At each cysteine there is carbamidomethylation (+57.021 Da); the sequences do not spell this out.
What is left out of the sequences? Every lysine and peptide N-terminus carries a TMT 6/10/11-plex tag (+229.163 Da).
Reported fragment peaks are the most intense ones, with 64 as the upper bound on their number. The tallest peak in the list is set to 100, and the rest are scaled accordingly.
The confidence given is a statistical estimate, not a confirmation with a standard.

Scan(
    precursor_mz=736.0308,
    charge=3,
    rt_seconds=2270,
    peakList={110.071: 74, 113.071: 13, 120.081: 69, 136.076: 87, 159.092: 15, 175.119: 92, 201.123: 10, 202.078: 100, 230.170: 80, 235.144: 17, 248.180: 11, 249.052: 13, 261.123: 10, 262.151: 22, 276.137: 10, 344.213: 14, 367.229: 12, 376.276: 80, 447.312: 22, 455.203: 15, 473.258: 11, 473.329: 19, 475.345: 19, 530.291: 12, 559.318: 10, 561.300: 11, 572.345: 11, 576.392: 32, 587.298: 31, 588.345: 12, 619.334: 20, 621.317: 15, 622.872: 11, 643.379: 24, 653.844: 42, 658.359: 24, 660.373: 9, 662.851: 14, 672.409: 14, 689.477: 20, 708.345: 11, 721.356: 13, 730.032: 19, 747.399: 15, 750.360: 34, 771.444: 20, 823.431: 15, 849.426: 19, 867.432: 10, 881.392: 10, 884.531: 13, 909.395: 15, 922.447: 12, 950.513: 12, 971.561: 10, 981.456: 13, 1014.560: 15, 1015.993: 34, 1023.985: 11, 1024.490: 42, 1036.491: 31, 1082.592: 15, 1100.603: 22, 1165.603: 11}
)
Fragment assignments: y1 (175.119), y2 (262.151), y5 (561.300), y6 (660.373), y7 (823.431), b1 (344.213), b4 (621.317), b5 (708.345), b7 (922.447), b9 (1036.491), imm F (120.081), imm Y (136.076), cleaved tag (230.170)
Putative peptide: NGGYSVDGGFAEYVIADSR
P(correct): 90%
Modified residues: only the fixed ones
Molecular formula: C94[13C]4H145N24[15N]O33
Calculated monoisotopic mass: 2205.0541 Da
Precursor error: +7.5 ppm
Intensity explained: 30%
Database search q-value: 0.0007

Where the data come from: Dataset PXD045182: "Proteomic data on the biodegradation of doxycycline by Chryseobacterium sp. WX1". Material from Chryseobacterium sp. P567 was analysed. Recorded for this sample: strain: WX1; material: cells; time: 24 h; medium: doxycycline degradation medium. The peptides come from proteins digested with trypsin. Spectra from Orbitrap Exploris 480, fragmentation method HCD.